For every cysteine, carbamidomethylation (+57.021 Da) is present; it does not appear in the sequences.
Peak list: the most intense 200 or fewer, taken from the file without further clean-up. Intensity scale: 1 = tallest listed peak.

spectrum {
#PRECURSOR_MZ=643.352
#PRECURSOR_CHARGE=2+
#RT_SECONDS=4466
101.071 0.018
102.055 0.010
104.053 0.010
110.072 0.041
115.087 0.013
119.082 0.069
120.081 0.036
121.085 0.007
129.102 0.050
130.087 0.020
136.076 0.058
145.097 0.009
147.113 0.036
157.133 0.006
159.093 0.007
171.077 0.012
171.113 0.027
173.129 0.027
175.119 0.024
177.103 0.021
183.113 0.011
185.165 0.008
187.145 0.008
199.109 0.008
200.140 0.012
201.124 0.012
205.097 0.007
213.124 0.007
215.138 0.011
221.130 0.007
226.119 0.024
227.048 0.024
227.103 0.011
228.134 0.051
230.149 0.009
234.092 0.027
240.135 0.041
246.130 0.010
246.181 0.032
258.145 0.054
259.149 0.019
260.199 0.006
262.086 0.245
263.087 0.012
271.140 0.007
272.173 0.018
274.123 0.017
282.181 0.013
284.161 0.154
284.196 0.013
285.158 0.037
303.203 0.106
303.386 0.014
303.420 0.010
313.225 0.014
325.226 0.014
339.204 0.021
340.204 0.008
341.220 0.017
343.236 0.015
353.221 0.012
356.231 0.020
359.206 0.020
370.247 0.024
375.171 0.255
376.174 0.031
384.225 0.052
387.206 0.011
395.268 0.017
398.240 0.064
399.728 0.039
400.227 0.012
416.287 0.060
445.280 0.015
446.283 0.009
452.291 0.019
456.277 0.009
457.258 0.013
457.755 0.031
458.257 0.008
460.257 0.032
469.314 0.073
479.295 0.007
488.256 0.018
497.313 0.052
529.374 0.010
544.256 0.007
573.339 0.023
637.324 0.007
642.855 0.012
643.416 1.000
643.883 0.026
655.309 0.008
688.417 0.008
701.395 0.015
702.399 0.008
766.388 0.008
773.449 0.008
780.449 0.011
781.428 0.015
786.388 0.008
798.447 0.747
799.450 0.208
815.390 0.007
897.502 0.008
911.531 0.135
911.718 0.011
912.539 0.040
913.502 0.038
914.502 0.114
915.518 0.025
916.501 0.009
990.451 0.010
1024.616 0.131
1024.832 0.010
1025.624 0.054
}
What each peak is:
101.071	imm(Q)
175.119	y1
187.145	int LT-CO
215.138	int LT
226.119	int PQ
234.092	a2
246.130	int CL-CO
262.086	b2
263.087	b2 M+1
272.173	y2
274.123	int CL
339.204	int LPQ
340.204	int LPQ M+1
359.206	y3
375.171	b3
376.174	b3 M+1
387.206	int CLL
399.728	y7(2+)
400.227	y7(2+) M+1
452.291	int LLPQ
460.257	y4
488.256	b4
573.339	y5
701.395	y6
702.399	y6 M+1
781.428	y7-NH3
798.447	y7
799.450	y7 M+1
911.531	y8
912.539	y8 M+1
1024.616	y9
1025.624	y9 M+1
First choice: TCLLPQLTSPR (near certain, 99%)
Matched intensity: 43%; Bonds covered: 9 of 10; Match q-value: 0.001; Protein match: Cullin-associated NEDD8-dissociated protein 1 (CAND1, Q86VP6); Protein's organism: Homo sapiens; Peptide ends: one end was not made by the enzyme; Order not fixed by the main ion series: T1-C2

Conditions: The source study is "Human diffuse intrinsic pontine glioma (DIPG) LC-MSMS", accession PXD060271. Species sampled: Homo sapiens. Sample conditions: material: cells; extract: anti-Flag immunoprecipitation. Peptides were produced with trypsin as the protease. The measurements used Q Exactive HF as the mass spectrometer and HCD for fragmentation.